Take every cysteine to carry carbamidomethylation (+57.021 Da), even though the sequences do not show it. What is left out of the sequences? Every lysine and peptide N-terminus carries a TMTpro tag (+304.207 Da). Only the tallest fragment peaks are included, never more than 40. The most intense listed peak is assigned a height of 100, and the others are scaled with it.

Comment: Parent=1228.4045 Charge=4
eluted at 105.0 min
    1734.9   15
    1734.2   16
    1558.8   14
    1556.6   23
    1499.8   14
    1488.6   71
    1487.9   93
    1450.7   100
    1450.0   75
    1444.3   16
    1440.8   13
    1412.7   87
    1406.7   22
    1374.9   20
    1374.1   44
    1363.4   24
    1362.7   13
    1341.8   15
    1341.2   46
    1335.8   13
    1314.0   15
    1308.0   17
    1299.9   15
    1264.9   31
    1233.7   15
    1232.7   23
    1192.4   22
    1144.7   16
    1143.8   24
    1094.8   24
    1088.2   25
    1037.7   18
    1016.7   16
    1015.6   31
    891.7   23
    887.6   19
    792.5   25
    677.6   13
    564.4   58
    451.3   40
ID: QILDIQGCPGLCEGDLIVEINQQNVQNLSHTEVVDILK [90%]
Modified residues: only the fixed ones; Precursor error: +1.5 ppm; Bonds covered: 16 of 37; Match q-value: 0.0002; Protein: Membrane-associated guanylate kinase, WW and PDZ domain-containing protein 2 (MAGI2, Q86UL8); Location: 630-667; Order not shown by the fragments: Q1-I5, G7-C8, P9-L11, C12-L16, E19-I20, N21-Q23, N24-V25, Q26-L28, S29-V33
Identified fragments: 451.3 y1, 564.4 y2, 677.6 y3, 792.5 y4, 887.6 b5, 891.7 y5, 1015.6 b6, 1016.7 b6 M+1, 1037.7 b16^2+, 1143.8 b18^2+, 1192.4 y18^2+, 1232.7 b8, 1233.7 b8 M+1, 1264.9 b20^2+, 1362.7 y21^2+, 1440.8 b23-H2O^2+, 1450.0 b23^2+, 1499.8 b11, 1556.6 b25^2+, 1734.2 b28^2+

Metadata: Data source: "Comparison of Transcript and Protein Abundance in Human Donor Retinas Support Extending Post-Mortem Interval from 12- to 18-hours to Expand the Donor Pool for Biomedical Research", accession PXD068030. Sample source (organism): Homo sapiens. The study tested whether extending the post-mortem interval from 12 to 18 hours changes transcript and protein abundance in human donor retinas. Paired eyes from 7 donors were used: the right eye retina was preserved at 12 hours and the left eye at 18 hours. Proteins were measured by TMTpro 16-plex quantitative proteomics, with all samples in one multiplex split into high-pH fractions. Sample conditions: material: retina (macular punch inferior to fovea); mixed in multiplex: post-mortem interval 12 h and 18 h, 7 donors; fraction: high pH fraction 27% acetonitrile. For digestion, trypsin was used. Precursors were fragmented using CID; instrument: Orbitrap Eclipse. Fragment m/z values are accurate only to about 0.5.